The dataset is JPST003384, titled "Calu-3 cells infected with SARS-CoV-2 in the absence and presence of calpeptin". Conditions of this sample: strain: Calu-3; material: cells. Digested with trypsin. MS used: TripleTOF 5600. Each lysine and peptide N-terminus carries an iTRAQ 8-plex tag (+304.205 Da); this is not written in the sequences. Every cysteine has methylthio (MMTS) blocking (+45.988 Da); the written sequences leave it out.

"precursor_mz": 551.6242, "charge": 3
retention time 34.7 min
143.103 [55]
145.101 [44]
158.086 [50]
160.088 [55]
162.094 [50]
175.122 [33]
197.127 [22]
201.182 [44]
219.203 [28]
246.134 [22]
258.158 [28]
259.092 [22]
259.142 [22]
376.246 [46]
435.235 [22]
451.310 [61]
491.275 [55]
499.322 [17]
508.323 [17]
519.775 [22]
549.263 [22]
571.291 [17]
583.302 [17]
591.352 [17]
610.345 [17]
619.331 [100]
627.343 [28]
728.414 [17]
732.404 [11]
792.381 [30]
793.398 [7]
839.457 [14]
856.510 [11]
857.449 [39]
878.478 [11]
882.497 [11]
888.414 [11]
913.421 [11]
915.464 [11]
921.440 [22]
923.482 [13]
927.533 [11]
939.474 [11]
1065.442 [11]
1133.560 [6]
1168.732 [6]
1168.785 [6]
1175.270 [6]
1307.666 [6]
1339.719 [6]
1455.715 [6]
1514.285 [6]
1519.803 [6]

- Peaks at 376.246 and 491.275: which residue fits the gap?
  The gap equals 115.029 and corresponds to aspartate (D), which has a residue mass of 115.027.

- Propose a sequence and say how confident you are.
  ADQIETQQLM[+15.9949]R (prob. 99%)

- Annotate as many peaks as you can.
  376.246 -> b1, 435.235 -> y3, 491.275 -> b2, 619.331 -> b3, 732.404 -> b4, 921.440 -> y7

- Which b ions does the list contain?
  b1, b2, b3 and b4.